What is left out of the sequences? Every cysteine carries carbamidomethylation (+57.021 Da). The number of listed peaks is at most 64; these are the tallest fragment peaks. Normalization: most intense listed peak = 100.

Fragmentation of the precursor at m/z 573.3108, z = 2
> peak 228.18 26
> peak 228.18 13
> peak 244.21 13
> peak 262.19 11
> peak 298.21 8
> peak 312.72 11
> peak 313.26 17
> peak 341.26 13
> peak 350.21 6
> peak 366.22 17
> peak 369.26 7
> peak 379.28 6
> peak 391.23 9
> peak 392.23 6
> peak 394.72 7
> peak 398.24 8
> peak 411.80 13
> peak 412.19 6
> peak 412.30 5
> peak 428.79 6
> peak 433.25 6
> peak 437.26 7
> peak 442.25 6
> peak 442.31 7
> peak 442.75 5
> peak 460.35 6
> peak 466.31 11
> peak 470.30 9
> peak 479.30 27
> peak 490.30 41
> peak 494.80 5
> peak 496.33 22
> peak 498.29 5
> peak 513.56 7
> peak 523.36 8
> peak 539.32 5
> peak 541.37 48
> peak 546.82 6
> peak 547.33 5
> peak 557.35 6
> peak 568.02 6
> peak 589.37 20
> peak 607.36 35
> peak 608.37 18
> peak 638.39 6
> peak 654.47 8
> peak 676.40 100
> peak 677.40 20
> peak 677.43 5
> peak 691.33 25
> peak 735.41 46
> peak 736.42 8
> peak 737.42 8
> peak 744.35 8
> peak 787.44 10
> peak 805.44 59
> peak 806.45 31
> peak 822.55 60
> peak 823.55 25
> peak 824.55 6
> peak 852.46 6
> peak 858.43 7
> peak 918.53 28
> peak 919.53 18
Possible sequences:
- GGLLESVVERS (almost certain, 99%)
Mods: none
Formula: C48H84N14O18
Explained intensity: 45%
Cleavages seen: 7 of 10
Protein's organism: Saccharomyces cerevisiae
Neutral mass: 1144.607 Da
Termini: one end was not made by the enzyme
Order not fixed by the main ion series: G1-L3, R10-S11
Ions assigned: {"262.19": "y2", "391.23": "y3", "490.30": "y4", "589.37": "y5", "676.40": "y6", "805.44": "y7", "918.53": "y8", "228.18": "b3", "341.26": "b4", "470.30": "b5", "557.35": "b6", "244.21": "y2-18", "787.44": "y7-18", "539.32": "b6-18", "638.39": "b7-18", "737.42": "b8-18", "313.26": "a4", "442.31": "a5", "677.40": "y6 M+1", "806.45": "y7 M+1", "919.53": "y8 M+1"}

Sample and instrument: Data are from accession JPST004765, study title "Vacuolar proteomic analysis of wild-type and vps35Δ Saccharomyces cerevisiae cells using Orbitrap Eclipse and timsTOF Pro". The material is from Saccharomyces cerevisiae. Proteins were subjected to digestion with trypsin. Fragment tolerance: 0.5 m/z.